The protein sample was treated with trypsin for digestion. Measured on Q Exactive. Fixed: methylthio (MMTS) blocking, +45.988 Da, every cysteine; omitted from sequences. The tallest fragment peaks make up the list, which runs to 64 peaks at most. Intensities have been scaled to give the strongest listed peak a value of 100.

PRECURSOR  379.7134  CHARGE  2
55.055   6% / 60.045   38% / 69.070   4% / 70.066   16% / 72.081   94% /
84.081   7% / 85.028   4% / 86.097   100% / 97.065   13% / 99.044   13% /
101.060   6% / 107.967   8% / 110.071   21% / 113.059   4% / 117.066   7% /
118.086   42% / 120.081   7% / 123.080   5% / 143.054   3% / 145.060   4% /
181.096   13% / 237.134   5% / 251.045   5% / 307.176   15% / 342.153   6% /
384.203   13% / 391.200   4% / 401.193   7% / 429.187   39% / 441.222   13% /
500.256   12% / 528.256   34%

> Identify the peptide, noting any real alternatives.
SGFHVIV
Chance of being right: 95%
Alternatives: none in contention

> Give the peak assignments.
60.045: a1; 72.081: immonium V; 86.097: immonium L/I; 110.071: immonium H; 117.066: a2; 118.086: y1; 120.081: immonium F; 145.060: b2; 237.134: int(HV); 342.153: int(GFH); 384.203: int(FHV); 401.193: a4; 429.187: b4; 441.222: int(GFHV); 528.256: b5

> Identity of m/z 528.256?
The annotation at m/z 528.256 is b5, which stands for the first 5 residues (SGFHV), charge 1+.